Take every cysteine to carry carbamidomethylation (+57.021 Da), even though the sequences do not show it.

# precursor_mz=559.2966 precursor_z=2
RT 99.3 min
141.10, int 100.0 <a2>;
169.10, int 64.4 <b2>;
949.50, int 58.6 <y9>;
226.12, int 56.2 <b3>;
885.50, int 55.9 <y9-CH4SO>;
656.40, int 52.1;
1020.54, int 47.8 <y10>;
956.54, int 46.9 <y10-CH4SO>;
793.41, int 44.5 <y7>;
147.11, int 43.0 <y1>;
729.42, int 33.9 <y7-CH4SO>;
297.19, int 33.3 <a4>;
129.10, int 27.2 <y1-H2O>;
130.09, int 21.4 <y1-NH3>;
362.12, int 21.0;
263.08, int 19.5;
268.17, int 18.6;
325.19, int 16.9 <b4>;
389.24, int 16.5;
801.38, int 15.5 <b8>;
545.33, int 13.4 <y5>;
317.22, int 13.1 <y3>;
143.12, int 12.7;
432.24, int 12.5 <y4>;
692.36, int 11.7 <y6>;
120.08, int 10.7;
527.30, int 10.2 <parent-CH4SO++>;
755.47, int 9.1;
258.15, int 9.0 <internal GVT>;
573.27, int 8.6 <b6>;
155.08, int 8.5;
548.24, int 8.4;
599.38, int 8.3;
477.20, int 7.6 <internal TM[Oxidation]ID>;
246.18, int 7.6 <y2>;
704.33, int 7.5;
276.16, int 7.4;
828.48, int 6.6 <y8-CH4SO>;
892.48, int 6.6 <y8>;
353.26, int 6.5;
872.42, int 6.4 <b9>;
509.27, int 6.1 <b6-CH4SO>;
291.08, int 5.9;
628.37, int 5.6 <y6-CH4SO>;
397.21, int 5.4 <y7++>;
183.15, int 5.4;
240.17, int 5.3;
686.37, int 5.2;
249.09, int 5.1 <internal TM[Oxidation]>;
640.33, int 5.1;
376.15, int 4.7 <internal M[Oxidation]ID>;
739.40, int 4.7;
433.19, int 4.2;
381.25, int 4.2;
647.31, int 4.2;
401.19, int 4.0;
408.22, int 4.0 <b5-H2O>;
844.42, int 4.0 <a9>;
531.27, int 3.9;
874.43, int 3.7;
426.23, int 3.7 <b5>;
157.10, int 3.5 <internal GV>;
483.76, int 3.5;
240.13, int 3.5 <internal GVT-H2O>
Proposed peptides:
1. PAGVTM[Oxidation]IDAVK 0.90
Mods: oxidation on M6 | Mass error: -5.6 ppm | Matched intensity: 76% | Bonds covered: 10 of 10 | Peptide ends: one end was not made by the enzyme

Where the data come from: Protease: trypsin. Mass spectrometer: Orbitrap Exploris 480. Fragmentation method: HCD.